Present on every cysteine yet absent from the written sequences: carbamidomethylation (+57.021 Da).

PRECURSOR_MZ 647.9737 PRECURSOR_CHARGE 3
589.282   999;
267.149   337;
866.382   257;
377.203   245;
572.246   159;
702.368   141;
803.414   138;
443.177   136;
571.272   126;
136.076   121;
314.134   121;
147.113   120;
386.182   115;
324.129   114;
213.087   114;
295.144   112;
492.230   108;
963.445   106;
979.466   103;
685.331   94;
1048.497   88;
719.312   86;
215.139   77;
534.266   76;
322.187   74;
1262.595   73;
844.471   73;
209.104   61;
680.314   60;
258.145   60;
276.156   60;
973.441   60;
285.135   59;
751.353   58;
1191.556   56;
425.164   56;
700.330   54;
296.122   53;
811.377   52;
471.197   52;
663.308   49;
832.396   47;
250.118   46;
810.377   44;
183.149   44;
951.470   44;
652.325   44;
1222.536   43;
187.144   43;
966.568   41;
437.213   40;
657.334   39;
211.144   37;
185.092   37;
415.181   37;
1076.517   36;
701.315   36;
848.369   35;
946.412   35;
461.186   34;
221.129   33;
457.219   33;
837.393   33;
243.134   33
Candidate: FFTFHADICTLPDTEK (confidence 99%)
Modified residues: only the fixed ones; Calculated mass: 1940.8979 Da; Intensity explained: 76%; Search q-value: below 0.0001; Measured neutral mass: 1940.899 Da
Marked peaks: 147.113: y1; 183.149: internal LP-CO; 185.092: internal PD-CO; 187.144: internal TL-CO; 209.104: internal HA; 211.144: internal LP; 213.087: internal PD; 215.139: internal TL; 258.145: y2-H2O; 267.149: a2; 276.156: y2; 285.135: internal FH; 295.144: b2; 296.122: internal PDT-H2O; 314.134: internal PDT; 324.129: internal HAD; 377.203: y3; 386.182: internal TFH; 437.213: internal HADI; 443.177: internal PDTE; 457.219: internal TFHA; 471.197: internal FHAD; 492.230: y4; 571.272: y5-H2O; 589.282: y5; 652.325: a5; 680.314: b5; 700.330: y12 2+; 702.368: y6; 751.353: b6; 803.414: y7; 848.369: b7-H2O; 866.382: b7; 946.412: y8-NH3; 951.470: a8; 963.445: y8; 979.466: b8; 1191.556: y10; 1222.536: b10-H2O; 1262.595: y11

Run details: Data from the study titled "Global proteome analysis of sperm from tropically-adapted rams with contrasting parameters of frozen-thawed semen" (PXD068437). The sample was sourced from Ovis aries. The sample: strain: hair sheep. The protease used was trypsin. Spectra from Q Exactive Plus.